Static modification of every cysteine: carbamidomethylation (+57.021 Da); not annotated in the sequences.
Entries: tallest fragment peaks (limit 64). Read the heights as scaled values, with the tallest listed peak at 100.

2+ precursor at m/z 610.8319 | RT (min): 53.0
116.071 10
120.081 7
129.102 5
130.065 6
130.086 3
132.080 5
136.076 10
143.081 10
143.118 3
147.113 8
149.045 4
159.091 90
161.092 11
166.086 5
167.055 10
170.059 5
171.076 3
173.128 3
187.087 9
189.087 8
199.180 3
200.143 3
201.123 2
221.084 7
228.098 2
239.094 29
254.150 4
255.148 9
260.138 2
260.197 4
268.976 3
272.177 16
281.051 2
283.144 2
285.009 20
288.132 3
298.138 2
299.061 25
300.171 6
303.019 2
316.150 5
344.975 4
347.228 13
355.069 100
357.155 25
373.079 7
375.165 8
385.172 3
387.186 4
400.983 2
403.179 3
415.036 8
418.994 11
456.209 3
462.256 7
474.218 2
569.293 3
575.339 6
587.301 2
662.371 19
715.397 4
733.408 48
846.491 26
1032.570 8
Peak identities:
- 159.091: immonium W
- 733.408: y7
- 846.491: y8
- 357.155: b3-18
- 662.371: y6
- 272.177: internal WL-28
- 347.228: y3
- 161.092: a2
- 189.087: b2
- 1032.570: y9
- 147.113: y1
- 375.165: b3
- 462.256: y4
- 575.339: y5
- 300.171: internal WL
- 129.102: y1-18
- 316.150: internal SLD
- 260.197: y2
- 715.397: y7-18
- 387.186: internal ASLD
- 403.179: internal SLDS
- 288.132: internal TW
- 171.076: b2-18
- 130.086: y1-17
- 173.128: internal SL-28
- 201.123: internal SL
- 260.138: internal TW-28
- 298.138: internal SLD-18
Matches:
#1 STWLASLDSLK | 0.99
Theoretical neutral mass: 1219.6449 Da
Bonds covered: 9 of 10
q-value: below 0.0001

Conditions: The peptides come from proteins digested with trypsin. Instrument: Q Exactive; fragmentation: HCD.